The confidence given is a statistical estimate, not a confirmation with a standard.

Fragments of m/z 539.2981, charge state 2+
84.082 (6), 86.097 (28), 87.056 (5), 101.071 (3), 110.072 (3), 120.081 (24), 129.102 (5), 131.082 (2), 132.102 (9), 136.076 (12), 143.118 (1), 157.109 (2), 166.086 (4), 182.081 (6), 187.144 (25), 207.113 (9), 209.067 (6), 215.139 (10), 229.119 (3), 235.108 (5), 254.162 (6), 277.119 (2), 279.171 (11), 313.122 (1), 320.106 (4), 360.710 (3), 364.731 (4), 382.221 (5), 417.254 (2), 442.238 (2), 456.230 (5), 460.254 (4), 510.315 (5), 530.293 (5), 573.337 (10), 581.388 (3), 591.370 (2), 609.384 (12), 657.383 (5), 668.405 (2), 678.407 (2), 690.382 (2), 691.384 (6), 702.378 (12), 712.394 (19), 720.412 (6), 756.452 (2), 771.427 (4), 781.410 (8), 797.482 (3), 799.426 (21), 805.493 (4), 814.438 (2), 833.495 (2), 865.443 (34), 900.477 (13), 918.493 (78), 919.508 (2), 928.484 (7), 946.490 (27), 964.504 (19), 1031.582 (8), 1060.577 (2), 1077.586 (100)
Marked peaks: 1077.586: precursor | 86.097: Imm-L/I | 946.490: b8 | 120.081: Imm-F | 799.426: b7 | 712.394: b6 | 609.384: b5 | 279.171: y2 | 132.102: y1 | 781.410: b7-H2O | 928.484: b8-H2O | 84.082: Imm-K-NH3 | 254.162: b2 | 382.221: b3 | 510.315: b4 | 530.293: precursor-H2O++ | 771.427: a7 | 581.388: a5 | 101.071: Imm-Q | 591.370: b5-H2O
Likeliest peptide: RPQKVCSFL - high
Monoisotopic mass: 1076.5801 Da; Precursor mass error: +1.4 ppm

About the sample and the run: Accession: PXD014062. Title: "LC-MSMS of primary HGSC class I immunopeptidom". Taxonomy: Homo sapiens. Survey of the MHC class I immunopeptidome of primary high-grade serous ovarian cancer tumors to find tumor-specific antigens, including those from non-exonic and aberrantly expressed sequences. Each tumor was analysed separately, with some tumors injected twice; there are no treatment or control groups. Tumor homogenized in CHAPS lysis buffer; MHC class I peptides immunoprecipitated with W6/32 antibody beads, dried; nano-LC C18 56-min gradient on Q Exactive HF, data-dependent top-20 MS/MS. Sample details: material: ovarian tumor tissue; clinical group: high-grade serous ovarian carcinoma; extract: MHC class I immunoprecipitated peptides (W6/32). Prep note: protease digestion skipped. Data were collected on Q Exactive HF.